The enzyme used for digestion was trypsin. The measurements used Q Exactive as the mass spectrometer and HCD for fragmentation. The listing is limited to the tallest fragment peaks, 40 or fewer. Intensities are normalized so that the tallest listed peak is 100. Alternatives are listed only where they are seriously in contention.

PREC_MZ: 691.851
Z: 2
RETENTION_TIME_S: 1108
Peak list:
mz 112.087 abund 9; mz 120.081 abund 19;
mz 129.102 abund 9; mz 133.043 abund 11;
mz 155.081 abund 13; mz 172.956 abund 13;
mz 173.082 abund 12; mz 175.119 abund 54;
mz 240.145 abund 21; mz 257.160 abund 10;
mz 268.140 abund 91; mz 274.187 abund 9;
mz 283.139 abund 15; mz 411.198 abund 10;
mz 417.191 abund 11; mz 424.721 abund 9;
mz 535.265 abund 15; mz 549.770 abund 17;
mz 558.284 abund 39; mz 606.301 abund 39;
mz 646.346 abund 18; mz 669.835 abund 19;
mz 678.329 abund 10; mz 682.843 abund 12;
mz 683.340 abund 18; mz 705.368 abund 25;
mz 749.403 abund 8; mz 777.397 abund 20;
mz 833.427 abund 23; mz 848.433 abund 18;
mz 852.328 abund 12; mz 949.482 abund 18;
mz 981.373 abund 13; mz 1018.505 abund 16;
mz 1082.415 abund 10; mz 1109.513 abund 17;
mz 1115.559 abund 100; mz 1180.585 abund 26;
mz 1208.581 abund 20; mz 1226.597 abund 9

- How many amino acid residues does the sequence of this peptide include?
  Its length is 12 residues.

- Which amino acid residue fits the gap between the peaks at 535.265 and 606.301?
  The gap equals 71.036 and corresponds to alanine (A), which has a residue mass of 71.037.

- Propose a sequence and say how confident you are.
  - (-17.03)-QRPGQQVATC(+57.02)VR (high, 99%)

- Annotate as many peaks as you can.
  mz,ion
112.087,imm(R-NH3)
133.043,imm(C(cam))
155.081,internal PG
175.119,y1
240.145,a2
257.160,y2-NH3
268.140,b2
274.187,y2
283.139,internal PGQ
411.198,internal PGQQ
417.191,y3-NH3
424.721,b8++
535.265,y4
549.770,y10-NH3++
558.284,y10++
606.301,y5
678.329,b6
682.843,precursor-H2O++
683.340,precursor-NH3++
705.368,y6
749.403,a7
777.397,b7
833.427,y7
848.433,b8
949.482,b9
1018.505,y9
1109.513,b10
1115.559,y10
1180.585,a11
1208.581,b11

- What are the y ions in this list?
  y1, y2, y4, y5, y6, y7, y9 and y10.